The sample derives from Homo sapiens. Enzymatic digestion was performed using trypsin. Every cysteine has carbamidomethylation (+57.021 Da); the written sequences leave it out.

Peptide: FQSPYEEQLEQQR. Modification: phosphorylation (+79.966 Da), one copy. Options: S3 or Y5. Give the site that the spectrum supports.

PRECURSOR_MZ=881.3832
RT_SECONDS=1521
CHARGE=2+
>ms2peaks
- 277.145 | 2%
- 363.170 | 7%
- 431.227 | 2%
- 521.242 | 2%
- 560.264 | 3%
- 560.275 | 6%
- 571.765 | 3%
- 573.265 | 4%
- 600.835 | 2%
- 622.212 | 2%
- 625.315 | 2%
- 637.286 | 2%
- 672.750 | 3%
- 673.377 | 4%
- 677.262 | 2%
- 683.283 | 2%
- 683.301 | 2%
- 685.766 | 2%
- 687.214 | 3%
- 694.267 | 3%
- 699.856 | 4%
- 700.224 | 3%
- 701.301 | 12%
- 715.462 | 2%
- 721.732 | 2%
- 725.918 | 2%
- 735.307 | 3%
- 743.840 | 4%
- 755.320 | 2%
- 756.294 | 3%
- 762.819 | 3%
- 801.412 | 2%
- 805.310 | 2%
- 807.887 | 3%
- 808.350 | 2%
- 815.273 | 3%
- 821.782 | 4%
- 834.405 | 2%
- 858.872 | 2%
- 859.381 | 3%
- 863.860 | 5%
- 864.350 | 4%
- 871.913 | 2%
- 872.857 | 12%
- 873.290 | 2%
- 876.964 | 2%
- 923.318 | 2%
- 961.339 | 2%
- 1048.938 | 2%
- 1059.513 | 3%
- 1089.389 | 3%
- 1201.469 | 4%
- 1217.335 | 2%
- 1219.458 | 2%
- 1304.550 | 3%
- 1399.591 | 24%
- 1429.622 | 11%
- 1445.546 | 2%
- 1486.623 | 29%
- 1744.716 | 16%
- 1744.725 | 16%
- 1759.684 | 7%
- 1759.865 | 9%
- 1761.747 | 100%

It is Y5, and not S3, that fits b3 at 363.170 and y10 at 1399.591. Y5 is the site: FQSPY(ph)EEQLEQQR.

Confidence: very strong, 99%
Fragment ions:
363.170 b3
521.242 y8-18^2+
560.275 y4
735.307 y11-17^2+
801.412 y6
815.273 b6-17
872.857 parent-17^2+
961.339 b7
1059.513 y8
1089.389 b8
1399.591 y10
1486.623 y11
1761.747 parent